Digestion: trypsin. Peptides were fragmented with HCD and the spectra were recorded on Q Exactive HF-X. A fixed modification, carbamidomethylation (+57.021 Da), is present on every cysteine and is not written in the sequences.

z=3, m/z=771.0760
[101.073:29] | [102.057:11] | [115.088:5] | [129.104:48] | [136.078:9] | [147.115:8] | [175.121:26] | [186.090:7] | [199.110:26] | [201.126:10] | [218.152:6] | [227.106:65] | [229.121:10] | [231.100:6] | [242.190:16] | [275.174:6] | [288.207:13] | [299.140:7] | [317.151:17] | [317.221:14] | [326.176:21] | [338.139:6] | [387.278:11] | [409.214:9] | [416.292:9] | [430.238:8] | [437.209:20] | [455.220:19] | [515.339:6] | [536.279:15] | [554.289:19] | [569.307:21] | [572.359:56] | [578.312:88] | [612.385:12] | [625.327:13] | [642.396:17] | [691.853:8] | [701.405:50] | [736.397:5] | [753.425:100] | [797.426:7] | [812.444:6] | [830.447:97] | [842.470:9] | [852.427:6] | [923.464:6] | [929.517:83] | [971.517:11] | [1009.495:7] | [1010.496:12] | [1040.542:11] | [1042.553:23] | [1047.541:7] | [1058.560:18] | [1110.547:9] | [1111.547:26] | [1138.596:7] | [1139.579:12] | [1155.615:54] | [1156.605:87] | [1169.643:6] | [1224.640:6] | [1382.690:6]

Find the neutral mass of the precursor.
Multiplying (m/z − 1.00728) by 3 gives a neutral mass of 2310.206 Da.

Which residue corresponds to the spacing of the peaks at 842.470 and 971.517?
A gap of 129.047 fits glutamate (E), residue mass 129.043.

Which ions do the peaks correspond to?
  101.073 Imm-Q
  102.057 Imm-E
  175.121 y1
  186.090 int(AN)
  199.110 int(PE-CO)
  201.126 int(VT)
  227.106 int(PE)
  229.121 int(EV)
  231.100 int(TE)
  242.190 b2
  288.207 y2
  326.176 int(PEV)
  387.278 y3
  455.220 int(PEVE)
  515.339 y4
  569.307 y10-H2O++
  572.359 y5
  578.312 y10++
  612.385 b6
  691.853 b13++
  701.405 y6
  812.444 y7-H2O
  830.447 y7
  842.470 b8
  929.517 y8
  971.517 b9
  1040.542 y9-H2O
  1042.553 b10
  1058.560 y9
  1138.596 b11-H2O
  1139.579 b11-NH3
  1155.615 y10
  1156.605 b11
  1382.690 b13

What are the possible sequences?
{"LKVGDVTEEANPEVEEGQVIR": "99%"}